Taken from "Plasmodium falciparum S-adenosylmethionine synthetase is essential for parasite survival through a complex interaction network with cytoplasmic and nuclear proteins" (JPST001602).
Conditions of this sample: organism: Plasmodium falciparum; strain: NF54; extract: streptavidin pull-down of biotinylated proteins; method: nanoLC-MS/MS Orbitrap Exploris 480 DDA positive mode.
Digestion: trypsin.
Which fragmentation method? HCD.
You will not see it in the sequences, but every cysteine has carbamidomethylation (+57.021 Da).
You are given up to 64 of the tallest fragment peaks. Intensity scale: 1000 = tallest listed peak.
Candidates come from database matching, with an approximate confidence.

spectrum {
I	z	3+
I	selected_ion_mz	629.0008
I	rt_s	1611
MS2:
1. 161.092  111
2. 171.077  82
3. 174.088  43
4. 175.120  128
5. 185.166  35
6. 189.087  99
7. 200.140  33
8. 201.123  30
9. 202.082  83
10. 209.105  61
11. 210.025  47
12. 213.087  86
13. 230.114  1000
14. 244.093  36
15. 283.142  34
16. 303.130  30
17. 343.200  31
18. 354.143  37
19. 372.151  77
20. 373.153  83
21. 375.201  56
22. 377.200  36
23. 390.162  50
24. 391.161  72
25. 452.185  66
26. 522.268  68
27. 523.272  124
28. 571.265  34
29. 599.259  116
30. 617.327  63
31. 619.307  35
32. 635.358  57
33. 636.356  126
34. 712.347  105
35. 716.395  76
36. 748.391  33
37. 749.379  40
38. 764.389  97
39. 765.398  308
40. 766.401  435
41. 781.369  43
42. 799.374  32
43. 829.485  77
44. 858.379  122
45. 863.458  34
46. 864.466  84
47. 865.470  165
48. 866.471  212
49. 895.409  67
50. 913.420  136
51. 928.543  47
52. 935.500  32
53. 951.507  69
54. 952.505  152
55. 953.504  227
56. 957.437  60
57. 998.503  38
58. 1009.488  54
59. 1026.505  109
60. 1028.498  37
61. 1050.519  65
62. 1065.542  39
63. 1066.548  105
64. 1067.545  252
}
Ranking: {"LSNHYNEVVLVNENIK": 0.90}
Modifications: none
Elemental formula: C83H133N23O27
Calculated monoisotopic mass: 1883.9741 Da
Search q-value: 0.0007
Peak labels:
| m/z | ion |
|---|---|
| 201.12 | b2 |
| 617.33 | y5 |
| 716.40 | y6 |
| 829.49 | y7 |
| 858.38 | b7 |
| 928.54 | y8 |
| 957.44 | b8 |